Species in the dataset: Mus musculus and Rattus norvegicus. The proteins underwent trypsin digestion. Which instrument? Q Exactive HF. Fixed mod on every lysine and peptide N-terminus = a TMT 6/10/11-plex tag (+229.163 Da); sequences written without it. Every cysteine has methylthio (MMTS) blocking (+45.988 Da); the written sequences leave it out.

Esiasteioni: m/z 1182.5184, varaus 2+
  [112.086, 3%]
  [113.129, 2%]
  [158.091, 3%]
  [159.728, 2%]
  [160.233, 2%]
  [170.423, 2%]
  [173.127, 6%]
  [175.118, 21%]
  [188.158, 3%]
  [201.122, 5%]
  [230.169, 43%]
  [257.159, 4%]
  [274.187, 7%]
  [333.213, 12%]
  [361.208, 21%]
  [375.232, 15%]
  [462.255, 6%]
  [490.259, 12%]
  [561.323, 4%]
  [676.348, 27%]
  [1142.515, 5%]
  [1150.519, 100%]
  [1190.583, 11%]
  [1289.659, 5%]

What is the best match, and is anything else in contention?
MTVDESGQLVSCSM[+15.9949]DDTVR
Reliability: high, 99%
Other contenders: none found

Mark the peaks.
{"precursor-CH4SO++": 1150.519, "tag ion": 230.169, "b4": 676.348, "y1": 175.118, "b1": 361.208, "y3": 375.232, "a1": 333.213, "y4": 490.259, "b9": 1190.583, "y2": 274.187, "b2": 462.255, "TV-CO internal": 173.127, "b10": 1289.659, "TV internal": 201.122, "b3": 561.323, "y2-NH3": 257.159, "Imm-R-NH3": 112.086, "y1-NH3": 158.091}

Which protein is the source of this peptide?
WD repeat-containing protein 1 (Wdr1, Q5RKI0, Rattus norvegicus), residues 371 to 389.

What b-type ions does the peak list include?
b1, b2, b3, b4, b9 and b10.

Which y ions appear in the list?
y1, y2, y3 and y4.